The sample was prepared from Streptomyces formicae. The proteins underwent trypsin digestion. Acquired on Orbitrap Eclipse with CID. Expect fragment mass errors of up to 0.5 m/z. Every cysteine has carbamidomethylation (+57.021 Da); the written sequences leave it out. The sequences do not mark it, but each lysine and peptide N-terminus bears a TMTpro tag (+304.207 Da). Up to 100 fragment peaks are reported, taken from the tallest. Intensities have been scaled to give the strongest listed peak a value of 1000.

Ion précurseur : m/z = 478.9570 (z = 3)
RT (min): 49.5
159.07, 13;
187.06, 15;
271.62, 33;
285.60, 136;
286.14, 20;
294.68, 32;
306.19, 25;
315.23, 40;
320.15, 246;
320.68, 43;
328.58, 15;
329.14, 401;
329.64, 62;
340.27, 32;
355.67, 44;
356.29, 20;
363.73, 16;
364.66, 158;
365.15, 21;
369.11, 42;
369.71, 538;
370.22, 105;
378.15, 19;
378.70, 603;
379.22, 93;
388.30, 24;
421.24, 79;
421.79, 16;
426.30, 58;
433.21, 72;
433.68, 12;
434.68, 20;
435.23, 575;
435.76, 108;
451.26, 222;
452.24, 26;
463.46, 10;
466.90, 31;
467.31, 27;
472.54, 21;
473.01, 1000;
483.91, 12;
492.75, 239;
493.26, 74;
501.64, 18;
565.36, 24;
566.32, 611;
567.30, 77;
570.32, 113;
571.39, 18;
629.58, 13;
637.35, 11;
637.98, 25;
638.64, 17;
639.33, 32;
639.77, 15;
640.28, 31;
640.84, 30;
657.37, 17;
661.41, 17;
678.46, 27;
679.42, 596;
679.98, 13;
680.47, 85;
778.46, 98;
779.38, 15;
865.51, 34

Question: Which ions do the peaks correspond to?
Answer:
285.60	b3(2+)
320.15	b4-18(2+)
329.14	b4(2+)
340.27	y3(2+)
369.71	b5-18(2+)
378.70	b5(2+)
435.23	b6(2+)
451.26	y1
452.24	y1 M+1
473.01	precursor-18(3+)
492.75	b7(2+) or y6-18(2+)
566.32	y2
567.30	y2 M+1
570.32	b3
571.39	b3 M+1
639.33	b4-18
657.37	b4
679.42	y3
778.46	y4
779.38	y4 M+1
865.51	y5

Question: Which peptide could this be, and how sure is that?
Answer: GAHSVLDK
Conf.: 99%